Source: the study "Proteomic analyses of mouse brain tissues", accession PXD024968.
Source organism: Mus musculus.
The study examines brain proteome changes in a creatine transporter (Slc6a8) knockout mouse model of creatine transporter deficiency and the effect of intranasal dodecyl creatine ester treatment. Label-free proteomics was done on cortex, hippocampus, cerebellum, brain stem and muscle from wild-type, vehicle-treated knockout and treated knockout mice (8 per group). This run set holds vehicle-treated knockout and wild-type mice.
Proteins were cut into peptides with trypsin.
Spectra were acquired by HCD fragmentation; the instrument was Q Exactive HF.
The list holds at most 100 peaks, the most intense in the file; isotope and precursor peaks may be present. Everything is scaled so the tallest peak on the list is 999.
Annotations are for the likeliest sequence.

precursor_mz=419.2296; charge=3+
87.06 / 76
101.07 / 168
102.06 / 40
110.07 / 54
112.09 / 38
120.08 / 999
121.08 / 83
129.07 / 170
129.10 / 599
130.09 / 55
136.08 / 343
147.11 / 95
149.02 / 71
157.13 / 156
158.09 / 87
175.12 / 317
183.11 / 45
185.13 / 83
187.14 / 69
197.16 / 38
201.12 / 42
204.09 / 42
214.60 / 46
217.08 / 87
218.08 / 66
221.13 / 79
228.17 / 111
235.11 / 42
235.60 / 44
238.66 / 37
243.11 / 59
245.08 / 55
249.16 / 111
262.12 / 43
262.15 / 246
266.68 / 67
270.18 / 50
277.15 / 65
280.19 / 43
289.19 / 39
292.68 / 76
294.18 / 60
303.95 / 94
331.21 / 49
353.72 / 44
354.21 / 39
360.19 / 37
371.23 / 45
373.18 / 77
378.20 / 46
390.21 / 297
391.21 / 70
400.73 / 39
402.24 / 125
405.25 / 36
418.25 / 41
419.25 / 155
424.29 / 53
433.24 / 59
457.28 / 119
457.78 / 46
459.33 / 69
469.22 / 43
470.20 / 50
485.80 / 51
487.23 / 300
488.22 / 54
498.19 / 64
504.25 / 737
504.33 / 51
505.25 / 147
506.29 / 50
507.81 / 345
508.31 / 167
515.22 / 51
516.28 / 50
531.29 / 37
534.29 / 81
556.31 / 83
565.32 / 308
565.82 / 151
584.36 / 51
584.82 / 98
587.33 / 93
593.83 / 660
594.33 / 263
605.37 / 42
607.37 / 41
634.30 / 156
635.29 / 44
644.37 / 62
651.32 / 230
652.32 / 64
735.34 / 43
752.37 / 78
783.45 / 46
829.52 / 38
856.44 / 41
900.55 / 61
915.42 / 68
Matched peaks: 175.12 y1, 262.15 y2, 390.21 y3, 504.25 y4, 651.32 y5, 752.37 y6, 915.42 y7, 228.17 b2, 605.37 b5, 158.09 y1-NH3, 373.18 y3-NH3, 487.23 y4-NH3, 634.30 y5-NH3, 735.34 y6-NH3, 294.18 b5-H2O++, 378.20 internal IYT, 405.25 internal KIY, 87.06 Imm-N, 101.07 Imm-Q, 112.09 Imm-R-NH3, 120.08 Imm-F, 136.08 Imm-Y, 121.08 Imm-F isotope, 391.21 y3 isotope, 505.25 y4 isotope, 652.32 y5 isotope
Call: VKIYTFNQSR, probability 99%
PTMs: none
Calculated monoisotopic mass: 1254.6721 Da
Explained intensity: 42%
Backbone bonds with an ion: 8 of 9
Taxon: Mus musculus
Looks chimeric with: AGDTIRLEAGVR (3+, m/z 419.90): 129.07 b2, 331.21 y3, 402.24 y4, 531.29 y5, 644.37 y6